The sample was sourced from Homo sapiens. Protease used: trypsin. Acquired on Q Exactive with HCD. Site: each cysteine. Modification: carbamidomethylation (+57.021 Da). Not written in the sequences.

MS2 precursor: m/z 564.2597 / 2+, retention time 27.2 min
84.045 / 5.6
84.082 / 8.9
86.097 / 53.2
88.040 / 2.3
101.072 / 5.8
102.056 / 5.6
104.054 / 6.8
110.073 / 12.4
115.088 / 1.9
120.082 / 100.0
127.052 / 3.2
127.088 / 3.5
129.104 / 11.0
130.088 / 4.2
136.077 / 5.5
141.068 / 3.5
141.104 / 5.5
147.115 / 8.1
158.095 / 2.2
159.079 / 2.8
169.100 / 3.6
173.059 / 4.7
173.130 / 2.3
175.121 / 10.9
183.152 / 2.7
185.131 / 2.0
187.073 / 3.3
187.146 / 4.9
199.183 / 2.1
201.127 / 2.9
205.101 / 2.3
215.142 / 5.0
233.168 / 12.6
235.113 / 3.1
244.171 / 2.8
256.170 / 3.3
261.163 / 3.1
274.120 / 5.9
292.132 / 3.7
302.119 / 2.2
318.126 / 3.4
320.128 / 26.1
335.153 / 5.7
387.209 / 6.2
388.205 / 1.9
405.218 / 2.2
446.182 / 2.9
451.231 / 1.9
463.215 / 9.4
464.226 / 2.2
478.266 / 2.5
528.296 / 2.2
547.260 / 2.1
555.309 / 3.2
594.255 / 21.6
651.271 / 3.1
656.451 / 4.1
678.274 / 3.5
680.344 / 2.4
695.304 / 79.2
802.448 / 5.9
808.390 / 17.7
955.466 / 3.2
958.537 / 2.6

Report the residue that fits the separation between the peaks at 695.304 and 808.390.
Gap: 113.086 | Match: leucine or isoleucine (L/I) | Residue mass: 113.084

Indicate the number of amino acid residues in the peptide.
Length: 9 residues.

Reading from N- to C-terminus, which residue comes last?
The residue is arginine (R).

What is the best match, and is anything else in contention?
GDFITMQCR [confident, 99%]

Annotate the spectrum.
175.121: y(1); 335.153: y(2); 463.215: y(3); 594.255: y(4); 695.304: y(5); 808.390: y(6); 955.466: y(7); 173.059: b(2); 320.128: b(3); 158.095: y(1)-NH3; 318.126: y(2)-NH3; 446.182: y(3)-NH3; 678.274: y(5)-NH3; 302.119: b(3)-H2O; 292.132: a(3); 187.146: IT-CO internal; 215.142: IT internal; 233.168: FI-CO internal; 261.163: FI internal; 84.045: Q-NH3 immonium; 86.097: L/I immonium; 88.040: D immonium; 101.072: Q immonium; 104.054: M immonium; 120.082: F immonium

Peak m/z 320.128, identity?
m/z 320.128 is due to b(3), that is, the first 3 residues (GDF), charge 1+.